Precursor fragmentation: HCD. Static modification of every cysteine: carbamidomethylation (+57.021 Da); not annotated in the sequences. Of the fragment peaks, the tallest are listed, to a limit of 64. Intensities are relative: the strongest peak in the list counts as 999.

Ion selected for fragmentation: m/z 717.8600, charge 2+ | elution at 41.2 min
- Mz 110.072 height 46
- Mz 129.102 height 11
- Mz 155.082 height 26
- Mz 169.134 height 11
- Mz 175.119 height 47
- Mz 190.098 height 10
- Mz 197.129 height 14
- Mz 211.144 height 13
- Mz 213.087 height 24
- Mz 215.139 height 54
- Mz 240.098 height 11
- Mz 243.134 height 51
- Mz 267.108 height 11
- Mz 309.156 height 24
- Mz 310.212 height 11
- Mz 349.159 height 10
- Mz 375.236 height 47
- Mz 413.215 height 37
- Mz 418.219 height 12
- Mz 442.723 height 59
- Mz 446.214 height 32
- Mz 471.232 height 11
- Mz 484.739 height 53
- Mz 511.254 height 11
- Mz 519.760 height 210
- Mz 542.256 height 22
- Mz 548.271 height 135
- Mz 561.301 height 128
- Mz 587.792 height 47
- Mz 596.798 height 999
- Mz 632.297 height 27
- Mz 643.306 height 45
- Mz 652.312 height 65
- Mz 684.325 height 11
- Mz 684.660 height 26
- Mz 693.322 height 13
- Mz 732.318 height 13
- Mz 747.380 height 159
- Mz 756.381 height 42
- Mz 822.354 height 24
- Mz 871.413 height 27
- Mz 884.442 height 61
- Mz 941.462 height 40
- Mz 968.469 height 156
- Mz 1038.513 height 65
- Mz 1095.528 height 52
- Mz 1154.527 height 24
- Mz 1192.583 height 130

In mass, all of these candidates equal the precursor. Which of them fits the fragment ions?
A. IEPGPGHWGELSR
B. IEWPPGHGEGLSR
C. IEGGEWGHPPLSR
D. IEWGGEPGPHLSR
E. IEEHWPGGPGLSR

(A)
Matched b and y ions stand at 15 for A, 6 for B, 5 for C, 5 for D and 5 for E.

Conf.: firm
Peak identities: Imm-H = 110.072 | int. PG = 155.082 | y1 = 175.119 | a2 = 215.139 | b2 = 243.134 | int. PGPG = 309.156 | y3 = 375.236 | y7 2+ = 442.723 | int. PGPGH = 446.214 | y8 2+ = 471.232 | y9 2+ = 519.760 | y10 2+ = 548.271 | y5 = 561.301 | y11-H2O 2+ = 587.792 | y11 2+ = 596.798 | int. PGPGHW = 632.297 | y12-H2O 2+ = 652.312 | y6 = 747.380 | y7 = 884.442 | y8 = 941.462 | y9 = 1038.513 | y10 = 1095.528 | y11 = 1192.583